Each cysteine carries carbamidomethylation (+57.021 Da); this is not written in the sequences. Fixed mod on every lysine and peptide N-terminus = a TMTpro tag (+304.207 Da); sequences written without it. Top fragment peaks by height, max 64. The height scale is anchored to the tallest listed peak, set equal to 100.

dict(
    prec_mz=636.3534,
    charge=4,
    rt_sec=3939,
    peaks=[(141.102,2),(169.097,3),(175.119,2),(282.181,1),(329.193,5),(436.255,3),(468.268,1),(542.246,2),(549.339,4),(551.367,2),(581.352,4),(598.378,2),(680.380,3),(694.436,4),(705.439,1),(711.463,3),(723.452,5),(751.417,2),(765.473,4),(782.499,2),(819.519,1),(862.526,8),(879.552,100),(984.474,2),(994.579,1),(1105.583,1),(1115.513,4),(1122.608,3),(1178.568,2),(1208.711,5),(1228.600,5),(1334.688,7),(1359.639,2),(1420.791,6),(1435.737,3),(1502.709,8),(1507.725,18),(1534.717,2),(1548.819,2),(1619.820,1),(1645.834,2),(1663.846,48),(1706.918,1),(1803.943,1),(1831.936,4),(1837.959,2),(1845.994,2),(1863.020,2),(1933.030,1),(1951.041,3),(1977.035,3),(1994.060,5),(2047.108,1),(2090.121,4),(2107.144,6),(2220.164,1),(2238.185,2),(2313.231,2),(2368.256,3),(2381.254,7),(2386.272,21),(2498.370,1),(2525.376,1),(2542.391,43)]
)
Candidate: MIMATNRPDTLDPALLRPGR (very strong, 99%)
Molecular formula: C103[13C]7H189N31[15N]2O31S2
Theoretical neutral mass: 2541.3844 Da
Precursor error: +0.0 ppm
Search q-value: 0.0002
Organism: Rattus norvegicus
Order not fixed by the main ion series: T5-R7, P8-D9, L16-R17, P18-G19
Ion assignments: int PA-CO (141.102); int PA (169.097); y1+ (175.119); int PAL (282.181); y3+ (329.193); b1+ (436.255); y4-NH3+ (468.268); int PDTLD (542.246); b2+ (549.339); int PALLR (551.367); y5-NH3+ (581.352); y5+ (598.378); b3+ (680.380); y6-NH3+ (694.436); y6+ (711.463); b4+ (751.417); y7-NH3+ (765.473); y7+ (782.499); y8-NH3+ (862.526); y8+ (879.552); y9+ (994.579); b7-NH3+ (1105.583); b7+ (1122.608); y11+ (1208.711); b9+ (1334.688); y13+ (1420.791); b10+ (1435.737); b11+ (1548.819); b12-H2O+ (1645.834); b12+ (1663.846); a14+ (1803.943); b14+ (1831.936); y17-NH3+ (1845.994); y17+ (1863.020); y18-NH3+ (1977.035); y18+ (1994.060); y19-NH3+ (2090.121); y19+ (2107.144); parent+ (2542.391)

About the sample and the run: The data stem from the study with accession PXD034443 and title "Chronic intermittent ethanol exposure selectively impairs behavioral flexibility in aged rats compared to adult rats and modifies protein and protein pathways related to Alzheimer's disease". In terms of species, the sample is from Rattus norvegicus. Conditions of this sample: material: hippocampus; time: young adult (8 weeks old at start); tmt mix: ethanol gavage and water gavage rats; fraction: 13. Proteins were subjected to digestion with trypsin. Mass spectrometer used: Q Exactive HF.